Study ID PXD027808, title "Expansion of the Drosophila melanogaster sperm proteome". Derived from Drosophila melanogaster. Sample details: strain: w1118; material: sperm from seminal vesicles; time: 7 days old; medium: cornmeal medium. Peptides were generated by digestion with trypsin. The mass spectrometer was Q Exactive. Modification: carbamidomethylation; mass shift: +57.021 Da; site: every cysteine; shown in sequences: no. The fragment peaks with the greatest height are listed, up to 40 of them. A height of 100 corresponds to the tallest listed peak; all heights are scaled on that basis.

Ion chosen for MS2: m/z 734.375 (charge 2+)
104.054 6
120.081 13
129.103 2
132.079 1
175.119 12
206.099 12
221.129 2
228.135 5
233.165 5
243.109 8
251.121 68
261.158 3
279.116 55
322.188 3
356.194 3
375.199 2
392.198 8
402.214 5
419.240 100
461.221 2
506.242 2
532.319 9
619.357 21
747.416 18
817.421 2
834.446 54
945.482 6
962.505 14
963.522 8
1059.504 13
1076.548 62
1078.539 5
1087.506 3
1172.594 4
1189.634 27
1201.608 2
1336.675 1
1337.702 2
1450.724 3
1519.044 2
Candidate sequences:
1. MFINQSQSIPFR: confident, 99%
PTMs: none; Formula: C66H102N18O18S; Calculated monoisotopic mass: 1466.7340 Da; Backbone bonds with an ion: 10 of 11; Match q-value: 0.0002; Species: Drosophila melanogaster; Neutral mass: 1466.735 Da; Stretches of unproven order: M1-F2
Peak identities: 104.054 = immonium M, 120.081 = immonium F, 175.119 = y1, 228.135 = internal IN, 233.165 = internal FI-CO, 243.109 = internal NQ, 251.121 = a2, 261.158 = internal FI, 279.116 = b2, 322.188 = y2, 356.194 = internal INQ, 392.198 = b3, 402.214 = y3-NH3, 419.240 = y3, 506.242 = b4, 532.319 = y4, 619.357 = y5, 747.416 = y6, 817.421 = y7-NH3, 834.446 = y7, 945.482 = y8-NH3, 962.505 = y8, 1076.548 = y9, 1172.594 = y10-NH3, 1189.634 = y10